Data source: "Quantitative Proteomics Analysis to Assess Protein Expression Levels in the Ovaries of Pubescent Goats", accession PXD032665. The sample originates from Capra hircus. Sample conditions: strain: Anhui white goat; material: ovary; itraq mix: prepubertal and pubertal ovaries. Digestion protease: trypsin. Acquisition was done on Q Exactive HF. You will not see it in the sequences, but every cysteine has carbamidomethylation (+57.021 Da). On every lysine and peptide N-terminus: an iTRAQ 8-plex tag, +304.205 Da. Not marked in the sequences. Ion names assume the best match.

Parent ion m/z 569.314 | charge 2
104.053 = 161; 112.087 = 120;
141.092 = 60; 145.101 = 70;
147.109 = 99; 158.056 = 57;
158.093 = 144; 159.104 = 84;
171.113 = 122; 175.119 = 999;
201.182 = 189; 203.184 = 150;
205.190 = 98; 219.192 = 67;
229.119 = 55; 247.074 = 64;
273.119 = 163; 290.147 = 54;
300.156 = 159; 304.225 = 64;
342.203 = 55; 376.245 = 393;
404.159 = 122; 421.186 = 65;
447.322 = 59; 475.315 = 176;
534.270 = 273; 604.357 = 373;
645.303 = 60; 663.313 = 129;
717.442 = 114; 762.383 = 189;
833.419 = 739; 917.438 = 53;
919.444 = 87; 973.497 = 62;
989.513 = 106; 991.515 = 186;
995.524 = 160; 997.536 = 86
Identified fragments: 175.119 is y1, 290.147 is y2, 421.186 is y3, 534.270 is y4, 663.313 is y5, 762.383 is y6, 376.245 is b1, 475.315 is b2, 604.357 is b3, 717.442 is b4, 158.093 is y1-NH3, 273.119 is y2-NH3, 404.159 is y3-NH3, 645.303 is y5-H2O, 447.322 is a2, 229.119 is int. VE, 247.074 is int. MD, 342.203 is int. VEL, 104.053 is immonium M, 112.087 is immonium R-NH3
Possible identities: {"AVELMDR": "secure"}
Modified residues: only the fixed ones; Elemental formula: C41[13C]7H84N13[15N]O15S; Calculated mass: 1136.6166 Da; Matched intensity: 58%; Bond coverage: 6 of 6; Source protein: Cytoskeleton-associated protein 5 (CKAP5, A0A8C2S3Q1); Location: 668-674; Order taken from the database: none